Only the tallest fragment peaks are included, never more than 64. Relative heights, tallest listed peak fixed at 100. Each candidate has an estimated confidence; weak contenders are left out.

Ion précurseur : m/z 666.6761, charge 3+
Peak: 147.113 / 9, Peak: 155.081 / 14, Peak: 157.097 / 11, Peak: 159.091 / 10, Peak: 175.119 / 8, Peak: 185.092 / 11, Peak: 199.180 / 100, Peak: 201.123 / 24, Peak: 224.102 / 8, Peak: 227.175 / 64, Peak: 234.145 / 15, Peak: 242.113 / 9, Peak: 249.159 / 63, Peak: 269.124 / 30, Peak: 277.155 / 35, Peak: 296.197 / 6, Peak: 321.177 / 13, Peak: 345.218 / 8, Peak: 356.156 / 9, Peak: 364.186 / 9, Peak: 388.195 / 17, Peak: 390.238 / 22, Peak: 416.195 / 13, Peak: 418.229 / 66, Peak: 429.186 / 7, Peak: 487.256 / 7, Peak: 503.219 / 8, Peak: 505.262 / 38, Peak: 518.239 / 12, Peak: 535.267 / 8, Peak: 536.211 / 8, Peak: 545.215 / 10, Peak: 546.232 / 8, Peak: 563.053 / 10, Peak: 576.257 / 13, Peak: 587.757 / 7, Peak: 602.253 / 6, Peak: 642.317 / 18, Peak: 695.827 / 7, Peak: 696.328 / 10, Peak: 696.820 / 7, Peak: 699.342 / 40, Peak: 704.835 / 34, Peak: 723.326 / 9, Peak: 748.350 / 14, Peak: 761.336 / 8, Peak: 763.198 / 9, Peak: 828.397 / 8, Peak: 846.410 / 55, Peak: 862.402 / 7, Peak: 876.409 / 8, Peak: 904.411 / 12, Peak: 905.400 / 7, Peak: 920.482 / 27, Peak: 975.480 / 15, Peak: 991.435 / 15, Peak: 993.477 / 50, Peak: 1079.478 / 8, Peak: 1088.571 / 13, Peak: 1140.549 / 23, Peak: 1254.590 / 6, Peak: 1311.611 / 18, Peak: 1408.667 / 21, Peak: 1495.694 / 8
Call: LLYLSPGNFFFGHSPSSK
Match confidence: 0.99
Elemental formula: C96H136N22O25
Bond coverage: 16 of 17
Order not shown by the fragments: none
What each peak is: {"y1": 147.113, "int(PG)": 155.081, "int(SP-CO)": 157.097, "int(SP)": 185.092, "a2": 199.180, "int(LS)": 201.123, "int(SPG-H2O)": 224.102, "b2": 227.175, "y2": 234.145, "int(SPG)": 242.113, "int(LY-CO)": 249.159, "int(PGN)": 269.124, "int(LY)": 277.155, "y3": 321.177, "int(SPGN)": 356.156, "int(YLS)": 364.186, "b3": 390.238, "int(PGNF)": 416.195, "y4": 418.229, "int(FGHS)": 429.186, "y5-H2O": 487.256, "y5": 505.262, "y6": 642.317, "y13-H2O^2": 695.827, "y13-NH3^2": 696.328, "y7": 699.342, "y13^2": 704.835, "y14^2": 748.350, "y8-H2O": 828.397, "y8": 846.410, "y9": 993.477, "y10": 1140.549, "y11": 1254.590, "y12": 1311.611, "y13": 1408.667, "y14": 1495.694}

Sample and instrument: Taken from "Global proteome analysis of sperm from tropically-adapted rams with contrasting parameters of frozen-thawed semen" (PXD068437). Organism: Ovis aries. Label-free shotgun proteomics of sperm from tropically adapted hair rams classified as high or low semen freezability based on the loss of post-thaw motility. Each ram contributed two pooled sperm samples, from odd- and even-numbered collection days, each run in technical duplicate. The aim was to find proteins linked to sperm cryotolerance. The protease here was trypsin. Acquired on Q Exactive Plus.